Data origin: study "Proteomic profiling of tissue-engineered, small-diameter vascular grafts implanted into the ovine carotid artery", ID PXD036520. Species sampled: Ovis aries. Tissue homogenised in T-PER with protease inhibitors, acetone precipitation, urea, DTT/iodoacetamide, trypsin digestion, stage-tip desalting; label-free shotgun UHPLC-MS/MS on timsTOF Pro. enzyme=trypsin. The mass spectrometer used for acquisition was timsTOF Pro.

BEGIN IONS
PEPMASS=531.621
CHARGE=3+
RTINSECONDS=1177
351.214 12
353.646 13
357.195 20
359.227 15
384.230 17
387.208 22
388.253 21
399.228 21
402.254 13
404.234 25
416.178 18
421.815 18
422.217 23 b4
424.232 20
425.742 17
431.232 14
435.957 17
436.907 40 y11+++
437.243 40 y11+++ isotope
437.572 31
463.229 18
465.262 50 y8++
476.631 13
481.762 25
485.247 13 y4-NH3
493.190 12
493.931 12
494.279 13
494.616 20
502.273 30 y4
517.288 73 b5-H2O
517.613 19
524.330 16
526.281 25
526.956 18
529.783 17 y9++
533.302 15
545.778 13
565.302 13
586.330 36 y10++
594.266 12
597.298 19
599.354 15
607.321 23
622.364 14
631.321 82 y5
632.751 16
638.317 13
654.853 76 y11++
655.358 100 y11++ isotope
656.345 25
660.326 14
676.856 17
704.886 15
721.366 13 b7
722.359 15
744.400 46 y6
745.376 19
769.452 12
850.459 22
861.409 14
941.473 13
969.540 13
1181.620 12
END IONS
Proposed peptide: (+43.01)-AAVHLEGKIEQAQR
Est. probability: 80%
Alternative assignments: something else [20%]
Precursor neutral mass: 1591.841 Da